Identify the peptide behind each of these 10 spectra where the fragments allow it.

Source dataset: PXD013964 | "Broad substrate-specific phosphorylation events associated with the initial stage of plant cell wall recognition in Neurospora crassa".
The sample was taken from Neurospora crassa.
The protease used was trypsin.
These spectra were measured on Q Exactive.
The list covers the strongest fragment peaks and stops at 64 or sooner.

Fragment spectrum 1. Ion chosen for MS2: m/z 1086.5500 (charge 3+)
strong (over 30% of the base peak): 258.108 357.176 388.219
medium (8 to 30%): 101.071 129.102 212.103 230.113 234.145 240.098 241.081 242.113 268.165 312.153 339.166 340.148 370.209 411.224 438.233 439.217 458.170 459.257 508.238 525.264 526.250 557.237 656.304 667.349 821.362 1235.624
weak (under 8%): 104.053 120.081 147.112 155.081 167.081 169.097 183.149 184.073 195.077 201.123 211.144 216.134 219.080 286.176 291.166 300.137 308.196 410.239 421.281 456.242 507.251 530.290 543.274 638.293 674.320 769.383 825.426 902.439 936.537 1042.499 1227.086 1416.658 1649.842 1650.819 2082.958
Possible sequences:
1) QEVVSMIPPLLMDLRPGMTVLDMC(cam)AAPGSK with an M+1 precursor (fairly high, 90%)
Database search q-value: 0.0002
Ions assigned:
- 147.11: y1
- 234.15: y2
- 291.17: y3
- 388.22: y4
- 459.26: y5
- 530.29: y6
- 821.36: y8
- 902.44: y17++
- 1235.62: y23++
- 258.11: b2
- 357.18: b3
- 456.24: b4
- 543.27: b5
- 674.32: b6
- 129.10: y1-H2O
- 216.13: y2-H2O
- 370.21: y4-H2O
- 1227.09: y23-NH3++
- 240.10: b2-H2O
- 241.08: b2-NH3
- 339.17: b3-H2O
- 340.15: b3-NH3
- 438.23: b4-H2O
- 439.22: b4-NH3
- 525.26: b5-H2O
- 526.25: b5-NH3
- 656.30: b6-H2O
- 769.38: b7-H2O
- 101.07: a1
- 230.11: a2
- 155.08: int PG
- 169.10: int AP
- 183.15: int IP-CO
- 201.12: int TV
- 211.14: int IP
- 219.08: int SM
- 242.11: int PGS
- 268.17: int VVS-H2O
- 286.18: int VVS
- 308.20: int IPP
- 421.28: int IPPL
- 667.35: int PPLLMD
- 104.05: immonium M

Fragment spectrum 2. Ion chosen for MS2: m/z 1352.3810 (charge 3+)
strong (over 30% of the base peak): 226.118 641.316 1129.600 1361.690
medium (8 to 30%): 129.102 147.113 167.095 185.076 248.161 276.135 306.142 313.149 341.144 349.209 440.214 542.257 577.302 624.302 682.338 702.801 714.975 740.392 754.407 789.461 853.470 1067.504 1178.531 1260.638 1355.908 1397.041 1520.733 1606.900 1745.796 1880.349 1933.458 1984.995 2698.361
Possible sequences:
1) GFTEQIYDIFQLLPQSTQVVLLSATMPQDVLEVTTK with an M+2 precursor (fairly high, 85%)
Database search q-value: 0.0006
Ions assigned:
- 147.11: y1
- 248.16: y2
- 349.21: y3
- 789.46: y7
- 1129.60: y10
- 1260.64: y11
- 1361.69: y12
- 306.14: b3
- 1067.50: b9
- 129.10: y1-H2O
- 313.15: int PQS
- 341.14: int PQD
- 440.21: int PQDV
- 542.26: int PQSTQ
- 682.34: int PQDVLE

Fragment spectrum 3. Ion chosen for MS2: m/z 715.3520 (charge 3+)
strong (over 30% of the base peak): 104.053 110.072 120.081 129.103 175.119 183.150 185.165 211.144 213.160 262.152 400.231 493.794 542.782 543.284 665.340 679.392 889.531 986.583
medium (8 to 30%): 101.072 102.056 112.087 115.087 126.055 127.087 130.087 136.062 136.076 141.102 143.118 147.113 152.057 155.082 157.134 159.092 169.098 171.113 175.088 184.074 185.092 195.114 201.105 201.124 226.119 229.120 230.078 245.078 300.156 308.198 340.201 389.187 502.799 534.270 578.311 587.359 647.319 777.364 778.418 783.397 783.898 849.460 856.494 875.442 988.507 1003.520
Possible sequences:
1) IDALQTKT(ph)DDLAISAQGFR with an M+1 precursor (low, 55%)
2) IDALQT(ph)KTDDLAISAQGFR with an M+1 precursor (very low, 35%)
Ions assigned (first sequence):
- 175.12: y1
- 578.31: y5
- 665.34: y6
- 778.42: y7
- 849.46: y8
- 229.12: b2
- 300.16: b3
- 647.32: y6-H2O
- 201.12: a2
- 101.07: immonium Q
- 112.09: immonium R-NH3
- 120.08: immonium F

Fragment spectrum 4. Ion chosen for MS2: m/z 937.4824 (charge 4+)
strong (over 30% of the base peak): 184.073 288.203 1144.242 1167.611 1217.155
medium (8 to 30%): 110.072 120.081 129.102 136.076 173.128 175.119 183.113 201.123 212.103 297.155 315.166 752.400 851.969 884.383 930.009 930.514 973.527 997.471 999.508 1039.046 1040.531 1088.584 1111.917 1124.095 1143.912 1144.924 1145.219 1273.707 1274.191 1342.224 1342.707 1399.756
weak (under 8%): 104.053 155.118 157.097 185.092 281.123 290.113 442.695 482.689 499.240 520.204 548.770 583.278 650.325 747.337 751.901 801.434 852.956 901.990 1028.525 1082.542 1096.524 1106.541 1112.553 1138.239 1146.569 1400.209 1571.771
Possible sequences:
1) LSNPSYGDLN(deam)HLVSAVMSGVTVSLRFPGQLNSDLR with an M+2 precursor (low, 50%)
2) LSNPSYGDLNHLVSAVMSGVTVSLRFPGQLNSDLR with an M+3 precursor (low, 40%)
Ions assigned (first sequence):
- 175.12: y1
- 288.20: y2
- 999.51: y9
- 1146.57: y10
- 751.90: y13++
- 801.43: y14++
- 851.97: y15++
- 930.01: y17++
- 973.53: y18++
- 1039.05: y19++
- 1088.58: y20++
- 1124.10: y21++
- 1167.61: y22++
- 1217.16: y23++
- 1273.71: y24++
- 1342.22: y25++
- 1399.76: y26++
- 1028.53: y29+++
- 1111.92: y31+++
- 1144.24: y32+++
- 201.12: b2
- 315.17: b3
- 183.11: b2-H2O
- 297.16: b3-H2O
- 173.13: a2
- 129.10: int GV-CO
- 157.10: int GV
- 185.09: int PS
- 212.10: int NP
- 520.20: int PSYGD
- 104.05: immonium M
- 110.07: immonium H
- 120.08: immonium F
- 136.08: immonium Y
- 752.40: y13++ iso1
- 930.51: y17++ iso1

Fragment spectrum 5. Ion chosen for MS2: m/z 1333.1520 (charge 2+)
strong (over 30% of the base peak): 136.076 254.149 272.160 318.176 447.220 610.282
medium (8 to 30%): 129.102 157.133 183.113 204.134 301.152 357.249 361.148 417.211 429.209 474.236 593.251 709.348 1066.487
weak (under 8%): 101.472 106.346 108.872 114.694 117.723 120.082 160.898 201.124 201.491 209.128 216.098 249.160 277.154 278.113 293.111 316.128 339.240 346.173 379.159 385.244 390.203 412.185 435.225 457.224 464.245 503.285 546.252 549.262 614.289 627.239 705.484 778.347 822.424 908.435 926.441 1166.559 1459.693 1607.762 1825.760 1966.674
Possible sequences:
1) LSAIYGGTYMLNTNVDELVYENGK with an M+1 precursor (fairly high, 90%)
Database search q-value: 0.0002
Ions assigned:
- 204.13: y2
- 318.18: y3
- 447.22: y4
- 610.28: y5
- 709.35: y6
- 822.42: y7
- 1066.49: y9
- 201.12: b2
- 272.16: b3
- 385.24: b4
- 129.10: y1-H2O
- 301.15: y3-NH3
- 429.21: y4-H2O
- 593.25: y5-NH3
- 183.11: b2-H2O
- 254.15: b3-H2O
- 357.25: a4
- 216.10: int NT
- 249.16: int IY-CO
- 277.15: int IY
- 278.11: int YGG
- 293.11: int YE
- 379.16: int YGGT
- 435.23: int SAIY
- 136.08: immonium Y

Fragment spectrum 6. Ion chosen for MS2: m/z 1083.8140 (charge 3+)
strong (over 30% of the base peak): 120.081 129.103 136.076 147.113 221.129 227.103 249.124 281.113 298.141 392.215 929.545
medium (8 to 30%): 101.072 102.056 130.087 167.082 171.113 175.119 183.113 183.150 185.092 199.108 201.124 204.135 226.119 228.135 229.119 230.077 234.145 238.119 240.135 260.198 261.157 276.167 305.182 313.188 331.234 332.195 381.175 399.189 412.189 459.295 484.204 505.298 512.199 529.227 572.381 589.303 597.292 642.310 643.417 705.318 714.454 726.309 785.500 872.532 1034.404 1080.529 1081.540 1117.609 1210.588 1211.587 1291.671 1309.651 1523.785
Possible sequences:
1) TFYSSSAFS(ph)PSSETPEATSSGMGSAAALQALK with an M+1 precursor (very low, 35%)
2) TFYSSSAFSPSSET(ph)PEATSSGMGSAAALQALK with an M+1 precursor (very low, 10%)
3) TFYSS(ph)SAFSPSSETPEATSSGMGSAAALQALK with an M+1 precursor (very low, 10%)
4) TFYSSS(ph)AFSPSSETPEATSSGMGSAAALQALK with an M+1 precursor (very low, 10%)
Ions assigned (first sequence):
- 147.11: y1
- 260.20: y2
- 331.23: y3
- 459.30: y4
- 572.38: y5
- 643.42: y6
- 714.45: y7
- 872.53: y9
- 929.55: y10
- 1117.61: y12
- 1291.67: y14
- 249.12: b2
- 412.19: b3
- 129.10: y1-H2O
- 130.09: y1-NH3
- 726.31: b7-H2O
- 221.13: a2
- 298.14: int PEA
- 313.19: int ALQ
- 399.19: int TPEA
- 101.07: immonium Q
- 102.06: immonium E
- 120.08: immonium F
- 136.08: immonium Y

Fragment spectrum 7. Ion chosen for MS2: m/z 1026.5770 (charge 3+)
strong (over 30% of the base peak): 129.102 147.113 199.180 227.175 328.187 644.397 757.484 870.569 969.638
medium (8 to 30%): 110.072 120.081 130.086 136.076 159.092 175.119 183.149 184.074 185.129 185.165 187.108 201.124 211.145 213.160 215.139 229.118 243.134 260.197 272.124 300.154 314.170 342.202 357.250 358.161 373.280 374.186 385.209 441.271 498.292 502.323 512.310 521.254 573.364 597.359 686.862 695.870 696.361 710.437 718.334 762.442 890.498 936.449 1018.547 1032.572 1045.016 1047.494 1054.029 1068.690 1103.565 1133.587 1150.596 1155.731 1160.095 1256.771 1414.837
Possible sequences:
1) ILVDLAHQQDKEVGDGTTSVVLIAAELLK with an M+2 precursor (high, 98%)
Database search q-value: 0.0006
Ions assigned:
- 147.11: y1
- 260.20: y2
- 373.28: y3
- 502.32: y4
- 573.36: y5
- 644.40: y6
- 757.48: y7
- 870.57: y8
- 969.64: y9
- 1068.69: y10
- 1155.73: y11
- 1256.77: y12
- 1414.84: y14
- 227.18: b2
- 441.27: b4
- 762.44: b7
- 890.50: b8
- 1133.59: b10
- 695.87: b12++
- 1054.03: b20++
- 1103.57: b21++
- 1160.10: b22++
- 129.10: y1-H2O
- 130.09: y1-NH3
- 686.86: b12-H2O++
- 1045.02: b20-H2O++
- 199.18: a2
- 185.13: int LA
- 185.17: int LV-CO
- 187.11: int SV
- 201.12: int DL-CO
- 213.16: int LV
- 215.14: int EL-CO
- 229.12: int DL
- 243.13: int EL
- 272.12: int VGD
- 300.15: int DLA
- 314.17: int AEL
- 328.19: int LVD
- 385.21: int IAAE
- 110.07: immonium H

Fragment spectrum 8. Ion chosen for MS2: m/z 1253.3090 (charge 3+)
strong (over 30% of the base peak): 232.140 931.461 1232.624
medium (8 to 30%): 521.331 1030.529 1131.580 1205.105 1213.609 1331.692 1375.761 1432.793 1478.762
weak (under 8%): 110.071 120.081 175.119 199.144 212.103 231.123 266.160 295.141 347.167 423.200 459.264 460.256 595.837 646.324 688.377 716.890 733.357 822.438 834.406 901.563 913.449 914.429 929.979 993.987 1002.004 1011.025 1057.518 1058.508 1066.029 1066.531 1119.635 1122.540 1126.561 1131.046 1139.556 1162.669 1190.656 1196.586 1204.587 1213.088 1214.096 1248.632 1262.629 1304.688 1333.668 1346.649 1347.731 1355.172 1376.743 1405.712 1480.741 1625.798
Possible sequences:
1) KHVRPGLLSMANAGPNTNGSQFFVTTVPTSWLDGR with an M+2 precursor (fairly high, 90%)
2) KHVRPGLLSMANAGPNTN(deam)GSQFFVTTVPTSWLDGR with an M+1 precursor (very low, 5%)
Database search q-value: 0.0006
Ions assigned (first sequence):
- 175.12: y1
- 232.14: y2
- 347.17: y3
- 460.26: y4
- 646.32: y5
- 733.36: y6
- 834.41: y7
- 931.46: y8
- 1030.53: y9
- 1131.58: y10
- 1232.62: y11
- 1331.69: y12
- 1478.76: y13
- 266.16: b2
- 521.33: b4
- 901.56: b8
- 1119.64: b10
- 595.84: b11++
- 1375.76: b13
- 688.38: b13++
- 1432.79: b14
- 716.89: b14++
- 822.44: b16++
- 929.98: b18++
- 1002.00: b20++
- 1066.03: b21++
- 1262.63: b24++
- 913.45: y8-H2O
- 914.43: y8-NH3
- 1057.52: b21-NH3++
- 1131.05: b22-NH3++
- 1204.59: b23-NH3++
- 1355.17: b26-NH3++
- 212.10: int PN
- 295.14: int FF
- 423.20: int QFF
- 110.07: immonium H
- 120.08: immonium F
- 1066.53: b21++ iso1

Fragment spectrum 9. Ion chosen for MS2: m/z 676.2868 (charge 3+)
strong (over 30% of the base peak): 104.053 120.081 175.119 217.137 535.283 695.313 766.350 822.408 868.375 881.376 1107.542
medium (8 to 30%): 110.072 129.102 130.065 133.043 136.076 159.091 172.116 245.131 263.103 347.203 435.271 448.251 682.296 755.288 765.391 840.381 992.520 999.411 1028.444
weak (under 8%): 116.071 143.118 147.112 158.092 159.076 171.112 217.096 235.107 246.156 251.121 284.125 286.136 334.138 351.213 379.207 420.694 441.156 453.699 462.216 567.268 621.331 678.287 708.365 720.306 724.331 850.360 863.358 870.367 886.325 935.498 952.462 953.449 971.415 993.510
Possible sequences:
1) IGAHGMDWMFDAC(cam)STTAR (high, 99%)
Mass error: -5.4 ppm; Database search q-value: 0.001
Ions assigned:
- 175.12: y1
- 246.16: y2
- 347.20: y3
- 448.25: y4
- 535.28: y5
- 695.31: y6
- 766.35: y7
- 881.38: y8
- 1028.44: y9
- 171.11: b2
- 379.21: b4
- 567.27: b6
- 682.30: b7
- 868.38: b8
- 999.41: b9
- 158.09: y1-NH3
- 678.29: y6-NH3
- 863.36: y8-H2O
- 850.36: b8-H2O
- 143.12: a2
- 351.21: a4
- 840.38: a8
- 971.42: a9
- 235.11: int FD-CO
- 263.10: int FD
- 334.14: int FDA
- 441.16: int HGMD
- 104.05: immonium M
- 110.07: immonium H
- 120.08: immonium F
- 133.04: immonium C(cam)
- 159.09: immonium W

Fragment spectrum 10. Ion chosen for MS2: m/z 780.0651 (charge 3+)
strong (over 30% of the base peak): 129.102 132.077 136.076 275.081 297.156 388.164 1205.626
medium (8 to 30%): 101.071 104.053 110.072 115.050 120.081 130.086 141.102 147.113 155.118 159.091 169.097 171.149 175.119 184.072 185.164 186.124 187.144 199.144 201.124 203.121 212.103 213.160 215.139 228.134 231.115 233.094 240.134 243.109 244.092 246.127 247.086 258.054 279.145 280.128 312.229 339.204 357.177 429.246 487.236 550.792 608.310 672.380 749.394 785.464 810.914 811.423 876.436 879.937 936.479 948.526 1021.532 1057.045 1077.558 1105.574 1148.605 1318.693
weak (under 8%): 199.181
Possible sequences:
1) NC(cam)IVVMTSNLGAEYLSRPNAK with an M+1 precursor (high, 99%)
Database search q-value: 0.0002
Ions assigned:
- 147.11: y1
- 429.25: y4
- 672.38: y6
- 785.46: y7
- 948.53: y8
- 1077.56: y9
- 1148.61: y10
- 1205.63: y11
- 810.91: y15++
- 876.44: y16++
- 275.08: b2
- 388.16: b3
- 487.24: b4
- 129.10: y1-H2O
- 130.09: y1-NH3
- 201.12: y2-NH3
- 258.05: b2-NH3
- 247.09: a2
- 171.15: int VV-CO
- 185.16: int IV-CO
- 199.14: int VV
- 203.12: int VM-CO
- 212.10: int PN
- 213.16: int IV
- 228.13: int NL
- 231.12: int VM
- 233.09: int MT
- 312.23: int IVV
- 104.05: immonium M
- 136.08: immonium Y
- 811.42: y15++ iso1